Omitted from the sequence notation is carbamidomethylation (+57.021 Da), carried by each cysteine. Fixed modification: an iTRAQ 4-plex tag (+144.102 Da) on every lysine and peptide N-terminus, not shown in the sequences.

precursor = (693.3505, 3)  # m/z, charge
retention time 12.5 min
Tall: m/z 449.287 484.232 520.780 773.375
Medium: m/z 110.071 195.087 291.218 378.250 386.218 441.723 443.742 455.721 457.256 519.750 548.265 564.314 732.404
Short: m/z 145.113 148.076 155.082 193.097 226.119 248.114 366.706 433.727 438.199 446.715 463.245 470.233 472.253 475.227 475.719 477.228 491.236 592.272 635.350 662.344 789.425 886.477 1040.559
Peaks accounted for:
ion	m/z
y1	291.218
y2	378.250
y3	449.287
y4	564.314
y5	635.350
y6	732.404
y6++	366.706
y7	789.425
y8	886.477
y8++	443.742
y9++	472.253
y10	1040.559
y10++	520.780
b3	477.228
b4	548.265
b6	773.375
b7++	455.721
b8++	484.232
b9++	519.750
y9-H2O++	463.245
b7-H2O++	446.715
b8-H2O++	475.227
b8-NH3++	475.719
PG internal	155.082
HG internal	195.087
PQ internal	226.119
PGPAD internal	438.199
PQHGA internal	491.236
immonium H	110.071
Sequence: ATCAPQHGAPGPGPADASK (99%)
Chemical formula: C82[13C]6H140N26[15N]2O28S
Monoisotopic mass: 2077.0255 Da
Precursor mass error: +2.0 ppm
Intensity explained: 84%
Cleavages seen: 15 of 18
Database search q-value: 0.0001
Observed mass: 2077.030 Da
Order not shown by the fragments: A1-C3, P5-Q6

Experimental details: This one is from Homo sapiens. Recorded for this sample: material: brain vessel tissue; groups in itraq mix: control and three intracranial aneurysm subgroups (pooled). Digestion was done with trypsin. Data were collected with HCD fragmentation on LTQ Orbitrap.